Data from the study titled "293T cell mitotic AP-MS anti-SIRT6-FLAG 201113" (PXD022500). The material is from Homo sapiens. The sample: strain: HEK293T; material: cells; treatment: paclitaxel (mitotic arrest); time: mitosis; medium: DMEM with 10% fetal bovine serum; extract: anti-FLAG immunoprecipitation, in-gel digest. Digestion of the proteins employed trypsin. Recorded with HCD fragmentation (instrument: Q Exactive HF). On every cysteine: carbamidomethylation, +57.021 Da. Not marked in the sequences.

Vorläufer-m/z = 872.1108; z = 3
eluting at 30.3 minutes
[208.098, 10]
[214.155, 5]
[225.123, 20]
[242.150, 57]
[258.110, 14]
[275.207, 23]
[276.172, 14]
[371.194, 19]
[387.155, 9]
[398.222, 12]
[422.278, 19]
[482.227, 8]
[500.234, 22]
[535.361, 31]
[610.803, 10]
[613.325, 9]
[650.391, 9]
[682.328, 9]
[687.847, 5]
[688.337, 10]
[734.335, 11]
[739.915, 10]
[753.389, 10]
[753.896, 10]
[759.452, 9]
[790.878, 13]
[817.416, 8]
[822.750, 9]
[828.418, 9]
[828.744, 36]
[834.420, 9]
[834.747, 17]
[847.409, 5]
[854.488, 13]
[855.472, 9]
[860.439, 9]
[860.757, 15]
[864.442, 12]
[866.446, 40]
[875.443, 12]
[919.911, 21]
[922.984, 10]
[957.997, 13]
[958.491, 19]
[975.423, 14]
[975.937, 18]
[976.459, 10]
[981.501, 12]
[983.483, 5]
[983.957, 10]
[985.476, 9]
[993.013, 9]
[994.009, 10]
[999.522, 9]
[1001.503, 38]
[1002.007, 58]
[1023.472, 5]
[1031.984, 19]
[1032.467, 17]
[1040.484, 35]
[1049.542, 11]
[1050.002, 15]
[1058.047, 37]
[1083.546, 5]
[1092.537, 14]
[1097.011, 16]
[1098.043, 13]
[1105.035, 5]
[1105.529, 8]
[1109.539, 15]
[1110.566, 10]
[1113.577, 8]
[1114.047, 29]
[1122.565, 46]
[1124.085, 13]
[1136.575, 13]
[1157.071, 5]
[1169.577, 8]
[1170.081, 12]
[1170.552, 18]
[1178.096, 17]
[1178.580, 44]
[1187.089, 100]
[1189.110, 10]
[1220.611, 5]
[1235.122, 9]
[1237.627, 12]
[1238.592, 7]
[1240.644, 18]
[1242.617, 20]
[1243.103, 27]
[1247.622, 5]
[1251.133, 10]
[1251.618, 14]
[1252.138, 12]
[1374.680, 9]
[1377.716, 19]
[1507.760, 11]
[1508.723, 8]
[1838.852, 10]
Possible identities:
1. IQEELSALRAEHQQDSEDLFKK [99%]
Modifications: none; Molecular formula: C112H180N32O40; Explained intensity: 63%; Backbone bonds with an ion: 15 of 21; Source protein: SUN domain-containing protein 2 (SUN2, Q9UH99); Organism: Homo sapiens
Ion assignments:
- y2, 275.207
- y3, 422.278
- y4, 535.361
- y5, 650.391
- y7, 866.446
- y8, 981.501
- y9, 1109.539
- y10, 1237.627
- y11, 1374.680
- y11++, 687.847
- y16++, 957.997
- y17++, 1001.503
- y18++, 1058.047
- y19++, 1122.565
- y20++, 1187.089
- y21++, 1251.133
- y21+++, 834.420
- b2, 242.150
- b3, 371.194
- b4, 500.234
- b5, 613.325
- b11, 1240.644
- b12, 1377.716
- b13++, 753.389
- b14++, 817.416
- b18++, 1040.484
- b19++, 1097.011
- b20++, 1170.552
- y9-NH3, 1092.537
- y10-NH3++, 610.803
- y18-NH3++, 1049.542
- y19-H2O++, 1113.577
- y19-NH3++, 1114.047
- y20-H2O++, 1178.096
- y20-NH3++, 1178.580
- y21-NH3++, 1242.617
- b2-NH3, 225.123
- b4-H2O, 482.227
- b6-H2O, 682.328
- b18-NH3++, 1031.984
- a2, 214.155
- int(QE), 258.110
- int(FK), 276.172
- b13++ isotope, 753.896
- y21+++ isotope, 834.747
- y16++ isotope, 958.491
- y17++ isotope, 1002.007